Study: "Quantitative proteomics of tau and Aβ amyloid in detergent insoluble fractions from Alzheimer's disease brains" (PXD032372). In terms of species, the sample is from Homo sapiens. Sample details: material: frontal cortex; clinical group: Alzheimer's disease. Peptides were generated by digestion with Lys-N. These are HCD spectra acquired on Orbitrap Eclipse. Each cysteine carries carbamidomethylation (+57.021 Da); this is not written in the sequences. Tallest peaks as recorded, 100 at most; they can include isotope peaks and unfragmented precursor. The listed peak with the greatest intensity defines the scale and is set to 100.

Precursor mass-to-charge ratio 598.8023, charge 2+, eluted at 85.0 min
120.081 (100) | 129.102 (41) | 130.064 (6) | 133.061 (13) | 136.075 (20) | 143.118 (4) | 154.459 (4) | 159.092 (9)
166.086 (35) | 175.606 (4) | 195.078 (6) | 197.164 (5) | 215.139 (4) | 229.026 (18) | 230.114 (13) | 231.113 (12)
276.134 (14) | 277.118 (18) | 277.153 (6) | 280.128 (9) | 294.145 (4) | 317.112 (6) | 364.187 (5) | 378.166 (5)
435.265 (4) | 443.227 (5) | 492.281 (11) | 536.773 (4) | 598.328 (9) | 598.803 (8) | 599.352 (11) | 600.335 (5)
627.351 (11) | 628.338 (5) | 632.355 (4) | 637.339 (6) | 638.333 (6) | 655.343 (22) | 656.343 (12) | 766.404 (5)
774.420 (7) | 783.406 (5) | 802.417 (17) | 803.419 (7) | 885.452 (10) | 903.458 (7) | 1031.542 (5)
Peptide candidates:
  KSYLYFTQF, 99%
Elemental formula: C60H81N11O15; Calculated mass: 1195.5914 Da; Mass error: -1.1 ppm; Protein match: Myeloid-derived growth factor (MYDGF, Q969H8); Species: Homo sapiens; Observed mass: 1195.590 Da; Order not shown by the fragments: K1-L4
What each peak is:
y1 166.086
y2 294.145
b4 492.281
b5 655.343
b6 802.417
b7 903.458
y2-H2O 276.134
y2-NH3 277.118
y3-NH3 378.166
b5-H2O 637.339
b7-H2O 885.452
b7-H2O++ 443.227
a5 627.351
a6 774.420
p++ 598.803
int. TQ 230.114
int. YL 277.153
int. SYL 364.187
imm. F 120.081
imm. Y 136.075
b5 13C 656.343
b6 13C 803.419